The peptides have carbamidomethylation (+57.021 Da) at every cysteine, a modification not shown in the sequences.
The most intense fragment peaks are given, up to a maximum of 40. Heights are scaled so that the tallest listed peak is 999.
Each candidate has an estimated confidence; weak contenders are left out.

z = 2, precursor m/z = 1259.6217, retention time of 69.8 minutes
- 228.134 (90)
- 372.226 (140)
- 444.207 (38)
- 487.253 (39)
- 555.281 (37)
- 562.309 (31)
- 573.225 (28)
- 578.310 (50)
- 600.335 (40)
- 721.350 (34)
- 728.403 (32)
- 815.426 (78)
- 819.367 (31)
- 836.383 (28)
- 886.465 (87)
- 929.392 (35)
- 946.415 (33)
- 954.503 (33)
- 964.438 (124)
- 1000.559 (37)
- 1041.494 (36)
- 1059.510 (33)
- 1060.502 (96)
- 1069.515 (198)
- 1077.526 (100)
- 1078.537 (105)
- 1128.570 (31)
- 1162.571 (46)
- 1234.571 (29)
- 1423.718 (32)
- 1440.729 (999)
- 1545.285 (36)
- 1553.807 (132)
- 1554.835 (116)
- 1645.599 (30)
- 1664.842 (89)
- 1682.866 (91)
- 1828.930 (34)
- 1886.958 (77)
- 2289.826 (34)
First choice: NLESSTGFQIPSQELASQIDPQK picked at isotope +1
Match confidence: 0.85
Monoisotopic mass: 2516.2395 Da; Taxon: Homo sapiens; Measured neutral mass: 2517.229 Da (M+1 peak); Residues the ladder does not order: N1-L2, E3-S4, S5-G7, P11-Q13, E14-L15, P21-K23
Ions assigned:
- 228.134: b2
- 372.226: y3
- 444.207: b4
- 487.253: y4
- 555.281: int PSQEL
- 600.335: y5
- 728.403: y6
- 815.426: y7
- 819.367: b8-NH3
- 836.383: b8
- 886.465: y8
- 946.415: b9-H2O
- 964.438: b9
- 1059.510: b10-H2O
- 1060.502: b10-NH3
- 1077.526: b10
- 1078.537: b10 13C
- 1128.570: y10
- 1423.718: y13-NH3
- 1440.729: y13
- 1553.807: y14
- 1664.842: y15-NH3
- 1828.930: y16

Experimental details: Organism of origin: Homo sapiens. Experimental condition: strain: U2OS; treatment: untreated; time: 0 h; extract: His10-SUMO-2 conjugate purification (denaturing). Proteolysis was carried out with trypsin. Fragmentation mode: HCD.